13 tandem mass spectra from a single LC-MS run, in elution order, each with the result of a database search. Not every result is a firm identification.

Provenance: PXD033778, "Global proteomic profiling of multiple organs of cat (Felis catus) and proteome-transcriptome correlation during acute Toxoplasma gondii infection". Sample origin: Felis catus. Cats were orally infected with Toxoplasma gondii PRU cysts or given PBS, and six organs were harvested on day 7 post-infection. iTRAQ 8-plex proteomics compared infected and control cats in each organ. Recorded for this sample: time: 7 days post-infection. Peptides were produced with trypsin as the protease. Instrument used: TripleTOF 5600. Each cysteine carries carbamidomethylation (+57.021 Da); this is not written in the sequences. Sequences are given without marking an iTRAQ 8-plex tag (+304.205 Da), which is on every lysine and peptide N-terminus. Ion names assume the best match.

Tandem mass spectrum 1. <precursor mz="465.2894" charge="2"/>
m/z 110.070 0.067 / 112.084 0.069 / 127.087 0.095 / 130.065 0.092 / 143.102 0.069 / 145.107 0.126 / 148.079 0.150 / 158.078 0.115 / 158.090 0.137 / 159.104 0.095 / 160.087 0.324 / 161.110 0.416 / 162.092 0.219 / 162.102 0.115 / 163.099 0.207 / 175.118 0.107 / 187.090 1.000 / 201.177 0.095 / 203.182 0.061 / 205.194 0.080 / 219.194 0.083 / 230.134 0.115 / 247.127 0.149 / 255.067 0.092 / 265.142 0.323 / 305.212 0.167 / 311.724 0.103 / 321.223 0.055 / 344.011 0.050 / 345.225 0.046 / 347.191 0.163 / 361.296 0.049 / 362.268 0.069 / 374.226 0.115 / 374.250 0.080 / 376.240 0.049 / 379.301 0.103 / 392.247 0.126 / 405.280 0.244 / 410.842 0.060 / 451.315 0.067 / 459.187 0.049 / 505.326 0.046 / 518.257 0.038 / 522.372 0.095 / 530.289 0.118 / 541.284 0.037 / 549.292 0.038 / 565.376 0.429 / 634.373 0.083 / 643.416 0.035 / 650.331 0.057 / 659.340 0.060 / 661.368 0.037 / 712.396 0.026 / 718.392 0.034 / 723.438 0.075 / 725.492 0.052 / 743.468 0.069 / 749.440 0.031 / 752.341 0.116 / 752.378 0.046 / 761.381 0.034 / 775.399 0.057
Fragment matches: no ion series assigned
Likeliest peptide: unknown

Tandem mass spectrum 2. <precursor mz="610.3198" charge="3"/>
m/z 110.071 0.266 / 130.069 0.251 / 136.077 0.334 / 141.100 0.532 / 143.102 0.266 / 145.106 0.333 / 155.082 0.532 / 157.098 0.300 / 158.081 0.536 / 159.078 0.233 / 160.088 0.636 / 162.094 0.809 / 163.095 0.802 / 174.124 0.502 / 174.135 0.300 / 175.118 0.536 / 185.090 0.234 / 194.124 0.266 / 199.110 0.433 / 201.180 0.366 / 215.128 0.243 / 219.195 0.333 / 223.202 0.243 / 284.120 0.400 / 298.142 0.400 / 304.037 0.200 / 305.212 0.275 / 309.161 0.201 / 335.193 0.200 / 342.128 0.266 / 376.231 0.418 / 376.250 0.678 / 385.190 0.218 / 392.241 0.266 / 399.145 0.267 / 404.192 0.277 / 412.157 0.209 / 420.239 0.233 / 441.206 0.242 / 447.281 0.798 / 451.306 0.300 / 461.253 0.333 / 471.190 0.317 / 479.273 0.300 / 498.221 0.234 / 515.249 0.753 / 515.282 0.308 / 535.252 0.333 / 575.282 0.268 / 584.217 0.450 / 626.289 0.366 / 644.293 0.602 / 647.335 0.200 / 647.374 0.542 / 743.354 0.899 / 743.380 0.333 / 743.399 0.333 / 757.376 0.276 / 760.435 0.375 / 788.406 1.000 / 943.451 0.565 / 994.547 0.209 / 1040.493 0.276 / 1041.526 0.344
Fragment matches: no ion series assigned
Likeliest peptide: unknown

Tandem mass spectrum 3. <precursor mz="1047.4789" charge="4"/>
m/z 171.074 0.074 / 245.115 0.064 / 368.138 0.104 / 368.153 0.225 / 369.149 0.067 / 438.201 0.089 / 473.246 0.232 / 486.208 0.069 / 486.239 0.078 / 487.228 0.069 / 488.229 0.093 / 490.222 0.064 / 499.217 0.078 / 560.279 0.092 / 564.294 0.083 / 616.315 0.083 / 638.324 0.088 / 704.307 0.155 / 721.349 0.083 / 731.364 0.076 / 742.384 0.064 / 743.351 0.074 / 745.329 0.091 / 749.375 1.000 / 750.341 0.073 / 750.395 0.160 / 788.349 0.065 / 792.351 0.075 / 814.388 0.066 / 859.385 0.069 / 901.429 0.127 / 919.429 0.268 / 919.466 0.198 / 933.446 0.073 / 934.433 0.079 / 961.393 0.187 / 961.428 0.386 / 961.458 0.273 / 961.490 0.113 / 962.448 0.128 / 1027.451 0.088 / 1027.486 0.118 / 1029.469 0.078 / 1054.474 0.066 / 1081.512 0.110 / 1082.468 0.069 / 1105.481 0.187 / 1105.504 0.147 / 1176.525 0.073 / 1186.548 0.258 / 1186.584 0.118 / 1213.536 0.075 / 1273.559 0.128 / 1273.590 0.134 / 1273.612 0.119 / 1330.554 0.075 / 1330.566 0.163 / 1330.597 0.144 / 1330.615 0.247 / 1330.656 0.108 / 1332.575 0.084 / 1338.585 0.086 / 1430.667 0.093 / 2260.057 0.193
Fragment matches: no ion series assigned
Likeliest peptide: unassigned

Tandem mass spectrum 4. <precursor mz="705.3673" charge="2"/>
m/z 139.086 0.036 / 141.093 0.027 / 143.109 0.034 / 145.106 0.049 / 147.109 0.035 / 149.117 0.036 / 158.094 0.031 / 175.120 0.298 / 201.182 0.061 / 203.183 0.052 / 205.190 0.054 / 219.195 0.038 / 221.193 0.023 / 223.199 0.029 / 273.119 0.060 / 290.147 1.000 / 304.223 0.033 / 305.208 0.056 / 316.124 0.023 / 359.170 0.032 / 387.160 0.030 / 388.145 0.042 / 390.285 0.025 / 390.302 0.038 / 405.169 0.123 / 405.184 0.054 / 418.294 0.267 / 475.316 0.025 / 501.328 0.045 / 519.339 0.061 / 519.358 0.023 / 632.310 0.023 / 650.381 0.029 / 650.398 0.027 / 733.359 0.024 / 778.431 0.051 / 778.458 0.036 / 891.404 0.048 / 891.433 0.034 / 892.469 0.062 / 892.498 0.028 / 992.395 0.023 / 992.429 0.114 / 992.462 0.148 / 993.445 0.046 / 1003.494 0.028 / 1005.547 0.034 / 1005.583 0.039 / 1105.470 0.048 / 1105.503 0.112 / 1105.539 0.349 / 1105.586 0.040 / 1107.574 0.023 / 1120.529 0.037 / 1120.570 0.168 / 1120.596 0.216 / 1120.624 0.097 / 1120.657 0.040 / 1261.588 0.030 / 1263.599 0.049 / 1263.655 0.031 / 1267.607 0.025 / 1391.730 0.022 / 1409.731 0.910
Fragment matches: 290.147 y2; 175.120 y1; 418.294 b1; 1120.596 b7; 992.462 y8; 405.169 y3; 273.119 y2-NH3; 388.145 y3-NH3; 1005.583 b6; 390.302 a1; 158.094 y1-NH3; 387.160 y3-H2O; 892.498 b5; 733.359 y6
Likeliest peptide: ICVSQIDDR
Probability: 45%
Next best: none close

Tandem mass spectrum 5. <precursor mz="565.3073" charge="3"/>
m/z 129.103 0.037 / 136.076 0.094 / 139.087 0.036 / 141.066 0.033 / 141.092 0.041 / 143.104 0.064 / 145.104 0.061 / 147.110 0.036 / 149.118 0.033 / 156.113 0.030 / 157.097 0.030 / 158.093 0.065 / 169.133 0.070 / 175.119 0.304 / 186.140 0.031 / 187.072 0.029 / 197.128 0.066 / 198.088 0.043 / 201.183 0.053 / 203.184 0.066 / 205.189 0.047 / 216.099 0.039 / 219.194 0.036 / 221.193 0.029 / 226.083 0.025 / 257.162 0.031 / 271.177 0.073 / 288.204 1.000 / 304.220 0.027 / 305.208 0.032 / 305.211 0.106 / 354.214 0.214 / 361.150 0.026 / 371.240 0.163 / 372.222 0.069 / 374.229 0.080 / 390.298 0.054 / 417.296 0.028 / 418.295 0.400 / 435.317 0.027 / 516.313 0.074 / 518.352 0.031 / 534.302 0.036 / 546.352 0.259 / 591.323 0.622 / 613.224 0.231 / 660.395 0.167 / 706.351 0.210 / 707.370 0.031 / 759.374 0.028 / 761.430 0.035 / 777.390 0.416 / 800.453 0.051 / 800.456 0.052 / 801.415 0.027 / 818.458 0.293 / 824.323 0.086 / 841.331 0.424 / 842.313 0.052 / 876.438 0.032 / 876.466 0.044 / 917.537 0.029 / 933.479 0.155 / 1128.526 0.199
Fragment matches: no ion series assigned
Likeliest peptide: not identified

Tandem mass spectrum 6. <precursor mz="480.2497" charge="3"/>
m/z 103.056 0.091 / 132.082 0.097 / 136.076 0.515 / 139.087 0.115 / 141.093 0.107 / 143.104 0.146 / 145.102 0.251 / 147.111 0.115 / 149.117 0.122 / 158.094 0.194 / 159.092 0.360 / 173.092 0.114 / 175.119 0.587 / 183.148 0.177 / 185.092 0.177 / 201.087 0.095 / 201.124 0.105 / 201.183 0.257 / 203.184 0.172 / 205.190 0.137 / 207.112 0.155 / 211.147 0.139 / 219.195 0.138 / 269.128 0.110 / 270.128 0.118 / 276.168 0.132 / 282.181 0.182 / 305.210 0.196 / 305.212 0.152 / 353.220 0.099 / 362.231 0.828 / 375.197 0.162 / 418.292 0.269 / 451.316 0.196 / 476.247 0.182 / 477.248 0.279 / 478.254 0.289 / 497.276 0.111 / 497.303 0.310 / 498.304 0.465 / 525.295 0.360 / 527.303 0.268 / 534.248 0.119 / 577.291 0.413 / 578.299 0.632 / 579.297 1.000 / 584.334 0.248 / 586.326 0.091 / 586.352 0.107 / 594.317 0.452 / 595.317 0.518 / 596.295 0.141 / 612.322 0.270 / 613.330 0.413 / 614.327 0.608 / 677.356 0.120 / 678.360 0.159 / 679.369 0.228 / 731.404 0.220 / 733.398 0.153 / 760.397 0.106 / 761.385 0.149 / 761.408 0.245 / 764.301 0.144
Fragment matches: no ion series assigned
Likeliest peptide: none found

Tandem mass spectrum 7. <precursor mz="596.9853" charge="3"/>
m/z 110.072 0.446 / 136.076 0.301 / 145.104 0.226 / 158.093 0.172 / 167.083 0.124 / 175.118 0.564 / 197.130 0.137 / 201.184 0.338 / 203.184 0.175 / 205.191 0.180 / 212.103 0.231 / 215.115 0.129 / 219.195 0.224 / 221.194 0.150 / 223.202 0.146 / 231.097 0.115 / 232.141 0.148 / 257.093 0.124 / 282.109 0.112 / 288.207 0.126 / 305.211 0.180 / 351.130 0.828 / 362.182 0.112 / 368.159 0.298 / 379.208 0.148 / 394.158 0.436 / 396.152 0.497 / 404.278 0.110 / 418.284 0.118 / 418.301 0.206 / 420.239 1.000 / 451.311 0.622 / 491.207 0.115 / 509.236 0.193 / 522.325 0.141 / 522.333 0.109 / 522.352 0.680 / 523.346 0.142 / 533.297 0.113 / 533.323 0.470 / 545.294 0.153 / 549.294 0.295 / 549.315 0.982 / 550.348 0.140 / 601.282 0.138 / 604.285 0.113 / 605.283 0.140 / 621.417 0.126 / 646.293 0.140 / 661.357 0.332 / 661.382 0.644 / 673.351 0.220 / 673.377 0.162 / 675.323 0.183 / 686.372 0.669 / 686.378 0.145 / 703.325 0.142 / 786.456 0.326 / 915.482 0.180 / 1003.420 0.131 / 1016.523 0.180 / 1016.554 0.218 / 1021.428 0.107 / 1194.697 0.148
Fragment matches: no ion series assigned
Likeliest peptide: no confident match

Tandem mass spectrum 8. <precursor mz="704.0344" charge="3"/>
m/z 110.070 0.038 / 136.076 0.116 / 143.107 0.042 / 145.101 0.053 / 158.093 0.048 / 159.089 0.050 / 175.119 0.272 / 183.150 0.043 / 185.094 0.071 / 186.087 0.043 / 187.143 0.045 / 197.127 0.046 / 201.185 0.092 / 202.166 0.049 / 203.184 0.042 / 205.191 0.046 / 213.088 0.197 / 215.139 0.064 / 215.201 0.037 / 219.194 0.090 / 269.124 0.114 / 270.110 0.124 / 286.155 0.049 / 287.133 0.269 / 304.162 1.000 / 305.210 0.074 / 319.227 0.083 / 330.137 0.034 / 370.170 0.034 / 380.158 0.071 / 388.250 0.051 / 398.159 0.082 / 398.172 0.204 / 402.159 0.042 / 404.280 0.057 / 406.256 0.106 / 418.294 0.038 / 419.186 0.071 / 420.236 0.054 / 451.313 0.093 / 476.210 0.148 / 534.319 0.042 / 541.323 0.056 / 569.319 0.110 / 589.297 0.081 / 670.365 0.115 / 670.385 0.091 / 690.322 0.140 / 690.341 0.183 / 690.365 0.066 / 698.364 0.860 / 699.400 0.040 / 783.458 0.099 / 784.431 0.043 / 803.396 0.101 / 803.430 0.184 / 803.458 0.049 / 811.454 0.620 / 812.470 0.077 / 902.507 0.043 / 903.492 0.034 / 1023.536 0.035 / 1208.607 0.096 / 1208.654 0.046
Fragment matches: 304.162 y2; 698.364 p-NH3³⁺; 175.119 y1; 287.133 y2-NH3; 1208.607 y9; 589.297 y4; 286.155 y2-H2O; 158.093 y1-NH3; 418.294 b1
Likeliest peptide: LRAQEQALCFERER
Probability: 15%
Next best: WNPVTGYSSRGLPTDR 5%

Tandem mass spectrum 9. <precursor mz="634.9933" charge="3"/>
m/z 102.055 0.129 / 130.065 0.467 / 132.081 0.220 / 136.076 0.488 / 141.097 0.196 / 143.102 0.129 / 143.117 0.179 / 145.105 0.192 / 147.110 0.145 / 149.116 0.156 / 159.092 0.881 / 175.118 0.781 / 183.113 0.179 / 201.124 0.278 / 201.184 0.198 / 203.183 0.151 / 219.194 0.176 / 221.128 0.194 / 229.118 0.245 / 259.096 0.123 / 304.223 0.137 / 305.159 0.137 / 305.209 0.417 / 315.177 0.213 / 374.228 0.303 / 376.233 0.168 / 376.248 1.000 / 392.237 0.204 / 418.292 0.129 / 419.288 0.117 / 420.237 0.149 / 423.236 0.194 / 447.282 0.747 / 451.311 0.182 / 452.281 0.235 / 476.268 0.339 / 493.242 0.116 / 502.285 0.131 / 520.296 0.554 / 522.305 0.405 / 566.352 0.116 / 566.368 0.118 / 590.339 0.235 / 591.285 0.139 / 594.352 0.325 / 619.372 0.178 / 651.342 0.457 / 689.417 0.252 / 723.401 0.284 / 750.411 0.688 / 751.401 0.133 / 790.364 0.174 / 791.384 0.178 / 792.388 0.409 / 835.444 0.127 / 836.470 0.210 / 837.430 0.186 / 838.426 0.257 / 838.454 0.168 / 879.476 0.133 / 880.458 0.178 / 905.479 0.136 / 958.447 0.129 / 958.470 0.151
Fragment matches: no ion series assigned
Likeliest peptide: no confident match

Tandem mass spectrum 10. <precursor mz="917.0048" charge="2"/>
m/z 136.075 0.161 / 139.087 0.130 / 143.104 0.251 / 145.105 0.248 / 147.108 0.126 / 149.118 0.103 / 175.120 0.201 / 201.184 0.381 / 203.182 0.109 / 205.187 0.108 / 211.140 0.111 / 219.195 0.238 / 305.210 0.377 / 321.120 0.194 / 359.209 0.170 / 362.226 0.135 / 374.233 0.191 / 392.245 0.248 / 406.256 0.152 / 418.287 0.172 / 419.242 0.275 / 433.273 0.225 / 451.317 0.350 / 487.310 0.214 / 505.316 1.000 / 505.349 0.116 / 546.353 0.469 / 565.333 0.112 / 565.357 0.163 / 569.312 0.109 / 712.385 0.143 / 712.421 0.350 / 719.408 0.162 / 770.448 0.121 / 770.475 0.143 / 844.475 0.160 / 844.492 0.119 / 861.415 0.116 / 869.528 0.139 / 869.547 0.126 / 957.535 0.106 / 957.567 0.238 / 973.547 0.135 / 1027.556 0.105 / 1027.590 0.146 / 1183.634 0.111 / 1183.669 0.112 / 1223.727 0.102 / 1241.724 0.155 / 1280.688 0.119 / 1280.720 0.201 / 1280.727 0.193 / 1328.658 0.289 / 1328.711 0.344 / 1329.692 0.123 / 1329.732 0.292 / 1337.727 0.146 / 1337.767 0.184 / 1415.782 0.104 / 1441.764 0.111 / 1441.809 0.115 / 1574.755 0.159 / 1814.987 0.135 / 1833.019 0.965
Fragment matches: no ion series assigned
Likeliest peptide: unidentified

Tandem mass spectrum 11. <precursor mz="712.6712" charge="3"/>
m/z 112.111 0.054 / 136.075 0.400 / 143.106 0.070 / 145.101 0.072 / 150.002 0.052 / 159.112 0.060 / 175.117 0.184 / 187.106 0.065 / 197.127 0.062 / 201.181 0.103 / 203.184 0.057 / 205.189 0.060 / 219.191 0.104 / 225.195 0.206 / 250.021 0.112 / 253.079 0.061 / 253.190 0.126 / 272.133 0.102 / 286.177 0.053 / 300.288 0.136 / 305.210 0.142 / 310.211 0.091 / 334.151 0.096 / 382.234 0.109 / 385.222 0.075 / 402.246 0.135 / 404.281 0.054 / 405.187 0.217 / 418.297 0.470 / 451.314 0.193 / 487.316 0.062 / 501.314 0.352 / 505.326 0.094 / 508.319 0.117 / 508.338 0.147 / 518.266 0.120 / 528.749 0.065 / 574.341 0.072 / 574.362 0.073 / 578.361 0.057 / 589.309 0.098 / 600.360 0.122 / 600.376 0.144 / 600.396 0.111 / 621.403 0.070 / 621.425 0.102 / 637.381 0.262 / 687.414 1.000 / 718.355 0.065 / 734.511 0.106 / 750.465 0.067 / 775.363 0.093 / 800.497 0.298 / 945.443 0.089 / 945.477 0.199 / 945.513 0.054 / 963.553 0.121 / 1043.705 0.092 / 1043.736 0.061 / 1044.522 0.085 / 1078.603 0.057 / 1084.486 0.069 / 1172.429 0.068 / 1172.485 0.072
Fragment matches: no ion series assigned
Likeliest peptide: unknown

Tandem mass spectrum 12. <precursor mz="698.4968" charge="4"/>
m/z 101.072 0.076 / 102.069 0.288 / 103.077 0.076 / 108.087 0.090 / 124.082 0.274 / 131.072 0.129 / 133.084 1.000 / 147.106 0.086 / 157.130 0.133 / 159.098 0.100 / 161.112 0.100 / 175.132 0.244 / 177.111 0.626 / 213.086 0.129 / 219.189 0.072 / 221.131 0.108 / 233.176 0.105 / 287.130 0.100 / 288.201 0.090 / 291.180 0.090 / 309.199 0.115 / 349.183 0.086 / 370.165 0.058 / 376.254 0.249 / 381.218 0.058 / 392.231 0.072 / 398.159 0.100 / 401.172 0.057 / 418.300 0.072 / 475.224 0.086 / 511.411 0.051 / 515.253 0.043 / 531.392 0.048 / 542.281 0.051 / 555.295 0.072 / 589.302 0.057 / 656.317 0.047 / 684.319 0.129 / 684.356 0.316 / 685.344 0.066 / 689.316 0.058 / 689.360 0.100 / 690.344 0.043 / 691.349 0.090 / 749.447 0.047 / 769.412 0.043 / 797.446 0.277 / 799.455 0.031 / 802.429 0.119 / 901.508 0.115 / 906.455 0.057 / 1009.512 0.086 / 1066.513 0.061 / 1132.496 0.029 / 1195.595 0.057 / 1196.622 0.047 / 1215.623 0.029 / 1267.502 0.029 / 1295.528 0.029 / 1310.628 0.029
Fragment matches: no ion series assigned
Likeliest peptide: none found

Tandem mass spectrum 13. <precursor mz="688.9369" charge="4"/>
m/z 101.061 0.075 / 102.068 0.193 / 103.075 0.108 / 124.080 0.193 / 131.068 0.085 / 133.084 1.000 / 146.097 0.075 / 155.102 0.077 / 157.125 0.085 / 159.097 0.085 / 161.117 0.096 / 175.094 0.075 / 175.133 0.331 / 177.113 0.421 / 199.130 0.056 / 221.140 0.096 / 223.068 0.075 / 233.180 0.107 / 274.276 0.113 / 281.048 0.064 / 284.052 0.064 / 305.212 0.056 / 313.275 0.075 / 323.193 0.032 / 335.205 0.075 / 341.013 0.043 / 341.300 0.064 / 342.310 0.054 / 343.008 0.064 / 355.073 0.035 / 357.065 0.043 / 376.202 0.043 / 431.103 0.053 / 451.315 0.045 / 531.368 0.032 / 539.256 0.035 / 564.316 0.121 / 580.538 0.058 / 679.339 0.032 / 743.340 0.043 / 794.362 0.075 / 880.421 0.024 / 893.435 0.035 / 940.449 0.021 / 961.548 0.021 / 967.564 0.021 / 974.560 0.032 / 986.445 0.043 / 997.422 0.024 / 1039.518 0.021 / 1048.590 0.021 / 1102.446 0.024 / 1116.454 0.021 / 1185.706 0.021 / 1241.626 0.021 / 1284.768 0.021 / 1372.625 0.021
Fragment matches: no ion series assigned
Likeliest peptide: unidentified